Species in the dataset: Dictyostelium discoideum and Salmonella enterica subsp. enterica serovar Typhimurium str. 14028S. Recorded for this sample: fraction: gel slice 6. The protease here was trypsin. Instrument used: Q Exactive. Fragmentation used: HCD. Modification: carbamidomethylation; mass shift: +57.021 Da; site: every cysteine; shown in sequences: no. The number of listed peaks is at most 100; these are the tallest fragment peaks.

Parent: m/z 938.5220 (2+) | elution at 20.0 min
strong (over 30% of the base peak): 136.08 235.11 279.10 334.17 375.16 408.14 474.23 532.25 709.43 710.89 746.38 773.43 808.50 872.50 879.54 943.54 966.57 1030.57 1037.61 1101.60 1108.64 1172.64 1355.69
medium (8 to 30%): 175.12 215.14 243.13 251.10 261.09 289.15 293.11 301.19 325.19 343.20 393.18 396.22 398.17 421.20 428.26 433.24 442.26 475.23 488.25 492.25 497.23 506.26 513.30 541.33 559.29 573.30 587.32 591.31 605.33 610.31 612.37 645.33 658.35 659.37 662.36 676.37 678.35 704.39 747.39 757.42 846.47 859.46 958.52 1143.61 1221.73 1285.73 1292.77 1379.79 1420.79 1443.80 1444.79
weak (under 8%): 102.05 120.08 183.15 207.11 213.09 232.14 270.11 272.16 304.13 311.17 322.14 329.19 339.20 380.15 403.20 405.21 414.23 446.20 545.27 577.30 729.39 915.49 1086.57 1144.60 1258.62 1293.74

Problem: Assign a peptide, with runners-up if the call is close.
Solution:
  YAVVSALAASAVPALVM(ox)AR, very high, 99%

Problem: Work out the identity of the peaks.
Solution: {"773.43": "y7", "709.43": "y7-CH4SO", "1030.57": "y10", "1101.60": "y11", "1037.61": "y11-CH4SO", "1108.64": "y12-CH4SO", "1172.64": "y12", "966.57": "y10-CH4SO", "235.11": "b2", "334.17": "b3", "872.50": "y8", "136.08": "imm(Y)", "808.50": "y8-CH4SO", "943.54": "y9", "879.54": "y9-CH4SO", "1285.73": "y13", "1221.73": "y13-CH4SO", "591.31": "b6", "1379.79": "y15-CH4SO", "1443.80": "y15", "704.39": "b7", "175.12": "y1", "573.30": "b6-H2O", "475.23": "y4-NH3", "846.47": "b9", "433.24": "b4", "757.42": "b8-H2O", "1292.77": "y14-CH4SO", "343.20": "int. SALA", "207.11": "a2", "915.49": "b10-H2O", "272.16": "int. SAL", "339.20": "int. AVPA"}

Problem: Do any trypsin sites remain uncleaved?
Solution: None present.

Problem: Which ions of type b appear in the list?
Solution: b2, b3, b4, b6, b7 and b9.

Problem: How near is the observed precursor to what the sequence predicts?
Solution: The m/z should be 938.5217 in theory, so the error is +0.3 ppm.